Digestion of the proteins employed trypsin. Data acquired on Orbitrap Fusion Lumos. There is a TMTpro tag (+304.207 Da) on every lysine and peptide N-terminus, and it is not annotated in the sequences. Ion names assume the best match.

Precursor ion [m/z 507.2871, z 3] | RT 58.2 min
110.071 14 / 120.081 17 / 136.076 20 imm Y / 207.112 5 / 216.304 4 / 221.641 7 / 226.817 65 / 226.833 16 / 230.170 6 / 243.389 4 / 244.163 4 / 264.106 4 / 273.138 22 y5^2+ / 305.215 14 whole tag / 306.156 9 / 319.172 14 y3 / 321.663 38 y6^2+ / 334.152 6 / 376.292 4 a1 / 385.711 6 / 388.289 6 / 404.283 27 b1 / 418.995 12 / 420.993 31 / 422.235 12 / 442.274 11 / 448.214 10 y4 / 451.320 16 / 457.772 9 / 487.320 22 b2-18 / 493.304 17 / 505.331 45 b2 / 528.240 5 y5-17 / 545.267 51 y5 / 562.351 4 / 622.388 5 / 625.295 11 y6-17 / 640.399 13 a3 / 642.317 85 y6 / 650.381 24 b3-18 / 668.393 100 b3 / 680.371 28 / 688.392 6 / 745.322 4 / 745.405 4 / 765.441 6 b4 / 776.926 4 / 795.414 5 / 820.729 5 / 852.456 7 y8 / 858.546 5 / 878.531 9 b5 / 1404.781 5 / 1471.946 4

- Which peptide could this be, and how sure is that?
  VTYPLPPEGSR (prob. 0.99)